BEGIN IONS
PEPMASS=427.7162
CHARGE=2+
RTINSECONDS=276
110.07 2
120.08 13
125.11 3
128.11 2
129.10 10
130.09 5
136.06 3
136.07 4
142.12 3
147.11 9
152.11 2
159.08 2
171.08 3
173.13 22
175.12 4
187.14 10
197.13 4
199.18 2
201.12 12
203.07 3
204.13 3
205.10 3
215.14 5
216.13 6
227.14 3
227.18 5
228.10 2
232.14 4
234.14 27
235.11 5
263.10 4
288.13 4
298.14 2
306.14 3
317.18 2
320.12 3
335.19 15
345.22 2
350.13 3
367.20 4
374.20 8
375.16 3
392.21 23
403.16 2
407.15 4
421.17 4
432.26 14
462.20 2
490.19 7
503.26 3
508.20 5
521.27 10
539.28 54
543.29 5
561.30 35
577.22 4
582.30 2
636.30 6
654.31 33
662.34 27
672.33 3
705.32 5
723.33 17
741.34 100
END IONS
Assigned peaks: 120.08 = imm. F, 129.10 = y1-H2O, 130.09 = y1-NH3, 147.11 = y1, 159.08 = int(GT), 173.13 = a2, 201.12 = b2, 203.07 = int(SD), 205.10 = int(FG), 216.13 = y2-H2O, 234.14 = y2, 235.11 = int(DF-CO), 263.10 = int(DF), 288.13 = int(FGT-H2O), 298.14 = b3-H2O, 306.14 = int(FGT), 317.18 = y3-H2O, 320.12 = int(DFG), 335.19 = y3, 350.13 = int(SDF), 374.20 = y4-H2O, 392.21 = y4, 407.15 = int(SDFG), 421.17 = int(DFGT), 521.27 = y5-H2O, 539.28 = y5, 636.30 = y6-H2O, 654.31 = y6, 723.33 = y7-H2O, 741.34 = y7
Likeliest peptide: ISDFGTSK
Est. probability: 0.99
PTMs: none
Elemental formula: C37H59N9O14
Precursor mass error: -0.4 ppm
Bond coverage: 7 of 7
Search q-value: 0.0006
Precursor neutral mass: 853.418 Da
Residues the ladder does not order: none

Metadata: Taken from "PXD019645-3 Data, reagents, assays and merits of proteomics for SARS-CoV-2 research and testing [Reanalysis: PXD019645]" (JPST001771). Sample conditions: material: cells. Protein cleavage by trypsin. MS used: Orbitrap Fusion Lumos.